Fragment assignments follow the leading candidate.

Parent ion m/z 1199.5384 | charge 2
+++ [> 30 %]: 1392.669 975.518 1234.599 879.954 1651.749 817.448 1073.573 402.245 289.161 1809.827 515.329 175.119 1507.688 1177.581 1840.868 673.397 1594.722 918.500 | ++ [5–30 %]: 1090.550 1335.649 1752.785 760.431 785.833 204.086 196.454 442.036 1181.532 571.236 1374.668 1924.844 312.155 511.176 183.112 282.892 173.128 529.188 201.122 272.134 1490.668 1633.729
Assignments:
175.119 → y(1)
289.161 → y(2)
402.245 → y(3)
515.329 → y(4)
673.397 → y(6)
760.431 → y(7)
817.448 → y(8)
918.500 → y(9)
975.518 → y(10)
1090.550 → y(11)
1177.581 → y(12)
1234.599 → y(13)
1335.649 → y(14)
1392.669 → y(15)
1507.688 → y(16)
1594.722 → y(17)
1651.749 → y(18)
1752.785 → y(19)
1809.827 → y(20)
1924.844 → y(21)
201.122 → b(2)
272.134 → y(2)-NH3
1374.668 → y(15)-H2O
1490.668 → y(16)-NH3
1633.729 → y(18)-H2O
183.112 → b(2)-H2O
312.155 → b(3)-H2O
571.236 → b(6)-H2O
173.128 → a(2)
Leading candidate: VTEGSDGTGSDGTGSDGTGSGTLLNR (confident)
Chemical formula: C92H152N30O45 | Precursor error: +3.9 ppm | Explained intensity: 77% | Bonds covered: 21 of 25 | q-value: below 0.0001 | Precursor neutral mass: 2397.062 Da | Residues the ladder does not order: V1-T2, E3-S5, G21-T22

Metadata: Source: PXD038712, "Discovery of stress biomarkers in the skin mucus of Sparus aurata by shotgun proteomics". Species sampled: Sparus aurata. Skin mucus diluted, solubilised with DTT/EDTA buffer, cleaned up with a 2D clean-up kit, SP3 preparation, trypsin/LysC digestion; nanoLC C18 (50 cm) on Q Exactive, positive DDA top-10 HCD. Experimental condition: material: skin mucus; treatment: hypoxia. Enzyme: trypsin. MS/MS acquired on Q Exactive.